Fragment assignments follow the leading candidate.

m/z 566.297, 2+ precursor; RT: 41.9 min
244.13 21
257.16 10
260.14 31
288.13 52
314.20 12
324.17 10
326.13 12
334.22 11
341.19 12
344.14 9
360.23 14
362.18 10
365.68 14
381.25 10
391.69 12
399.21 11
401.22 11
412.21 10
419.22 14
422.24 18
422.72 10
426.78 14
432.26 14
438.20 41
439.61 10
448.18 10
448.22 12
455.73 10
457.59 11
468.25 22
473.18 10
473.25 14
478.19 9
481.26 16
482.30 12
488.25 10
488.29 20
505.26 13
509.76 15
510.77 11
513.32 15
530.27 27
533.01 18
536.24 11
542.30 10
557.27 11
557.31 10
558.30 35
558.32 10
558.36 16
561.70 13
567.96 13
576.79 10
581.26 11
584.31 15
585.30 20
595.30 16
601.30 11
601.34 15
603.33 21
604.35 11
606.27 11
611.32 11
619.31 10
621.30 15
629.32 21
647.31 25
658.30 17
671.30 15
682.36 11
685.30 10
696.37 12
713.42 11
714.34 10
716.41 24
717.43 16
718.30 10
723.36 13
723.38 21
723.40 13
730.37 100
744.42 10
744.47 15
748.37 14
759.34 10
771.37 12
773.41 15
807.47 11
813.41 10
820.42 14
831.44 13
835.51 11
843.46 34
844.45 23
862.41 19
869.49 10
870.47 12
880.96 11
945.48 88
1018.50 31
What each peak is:
603.33	y5
716.41	y6
831.44	y7
945.48	y8
473.25	y8^2+
658.30	b6
Candidate: SVNDLEDVLK (confidence 90%)
Calculated mass: 1130.5819 Da | Matched intensity: 11% | Observed mass: 1130.579 Da | Residues the ladder does not order: S1-V2, D7-K10

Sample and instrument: The sample originates from Phocaeicola dorei CL02T00C15. The sample: strain: CL02T00C15; medium: SAB+ broth. Digestion enzyme: trypsin. Source instrument: timsTOF Pro.